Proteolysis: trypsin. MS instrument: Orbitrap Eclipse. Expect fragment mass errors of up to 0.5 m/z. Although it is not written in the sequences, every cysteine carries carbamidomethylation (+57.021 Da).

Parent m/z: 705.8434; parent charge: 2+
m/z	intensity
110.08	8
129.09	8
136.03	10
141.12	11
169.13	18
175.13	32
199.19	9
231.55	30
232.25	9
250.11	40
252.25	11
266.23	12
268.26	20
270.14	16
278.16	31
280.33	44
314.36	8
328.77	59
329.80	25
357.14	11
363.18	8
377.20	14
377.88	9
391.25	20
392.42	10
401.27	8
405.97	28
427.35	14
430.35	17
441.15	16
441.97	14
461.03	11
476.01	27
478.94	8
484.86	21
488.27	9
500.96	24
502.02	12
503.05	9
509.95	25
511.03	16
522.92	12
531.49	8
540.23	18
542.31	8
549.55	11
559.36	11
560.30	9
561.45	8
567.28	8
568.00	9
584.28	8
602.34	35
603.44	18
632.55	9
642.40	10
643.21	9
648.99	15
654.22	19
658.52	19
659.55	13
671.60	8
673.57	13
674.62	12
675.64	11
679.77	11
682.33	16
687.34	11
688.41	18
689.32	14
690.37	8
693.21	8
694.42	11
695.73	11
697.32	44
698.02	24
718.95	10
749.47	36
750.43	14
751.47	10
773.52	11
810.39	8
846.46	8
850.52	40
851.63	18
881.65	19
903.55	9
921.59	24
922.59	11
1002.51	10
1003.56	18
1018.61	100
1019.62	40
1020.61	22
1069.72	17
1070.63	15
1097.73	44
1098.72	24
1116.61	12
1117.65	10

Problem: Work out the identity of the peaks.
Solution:
ion	m/z
y1	175.13
y3	430.35
y4	559.36
y5	658.52
y6	773.52
y9(2+)	567.28
y10(2+)	648.99
b2	278.16
b3	391.25
y2-17	314.36
y4-17	542.31
a2	250.11
a3	363.18
Imm-Y	136.03

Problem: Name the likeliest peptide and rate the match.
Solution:
1. NYLSCDVEVRR 0.99